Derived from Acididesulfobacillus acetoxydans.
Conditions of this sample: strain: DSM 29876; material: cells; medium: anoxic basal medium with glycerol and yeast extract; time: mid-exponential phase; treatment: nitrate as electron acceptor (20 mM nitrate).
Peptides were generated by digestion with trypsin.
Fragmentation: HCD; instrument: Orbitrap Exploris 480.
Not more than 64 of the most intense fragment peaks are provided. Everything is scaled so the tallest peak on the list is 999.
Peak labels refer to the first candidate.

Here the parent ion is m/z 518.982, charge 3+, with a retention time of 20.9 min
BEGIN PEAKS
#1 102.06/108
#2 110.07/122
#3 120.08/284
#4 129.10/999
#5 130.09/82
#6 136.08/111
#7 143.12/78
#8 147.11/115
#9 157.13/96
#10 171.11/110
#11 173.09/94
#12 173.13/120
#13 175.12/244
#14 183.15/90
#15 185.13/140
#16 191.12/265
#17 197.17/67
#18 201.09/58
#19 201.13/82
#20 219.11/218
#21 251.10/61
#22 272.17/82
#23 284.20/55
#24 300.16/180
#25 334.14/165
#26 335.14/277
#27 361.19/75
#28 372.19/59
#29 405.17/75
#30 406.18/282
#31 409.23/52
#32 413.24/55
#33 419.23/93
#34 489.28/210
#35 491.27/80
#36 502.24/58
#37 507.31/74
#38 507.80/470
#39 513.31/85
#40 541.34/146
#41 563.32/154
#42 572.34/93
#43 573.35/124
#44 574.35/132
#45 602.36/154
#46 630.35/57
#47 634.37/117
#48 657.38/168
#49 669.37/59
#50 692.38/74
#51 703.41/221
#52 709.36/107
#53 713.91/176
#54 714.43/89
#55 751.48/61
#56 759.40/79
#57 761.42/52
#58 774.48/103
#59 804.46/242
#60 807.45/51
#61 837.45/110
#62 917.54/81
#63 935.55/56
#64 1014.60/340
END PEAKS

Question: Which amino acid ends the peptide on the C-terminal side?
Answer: R, arginine.

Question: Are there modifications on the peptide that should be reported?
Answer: No modifications to list.

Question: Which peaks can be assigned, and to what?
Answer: 175.12 is y1 +R, 361.19 is y3 +AD, 489.28 is y4 +K, 602.36 is y5 +L, 703.41 is y6 +T, 804.46 is y7 +T, 917.54 is y8 +L, 1014.60 is y9 +P, 507.80 is y9^2, 657.38 is y12^2 +GLE, 713.91 is y13^2 +L, 541.34 is b5, 751.48 is b7 +PL, 563.32 is y10-18^2, 935.55 is b9-18, 513.31 is precursor-17^3, 284.20 is int LGL, 300.16 is int GLE, 413.24 is int LGLE, 102.06 is E immonium

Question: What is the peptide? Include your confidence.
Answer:
1. KLGLEPLTTLKADR (99%)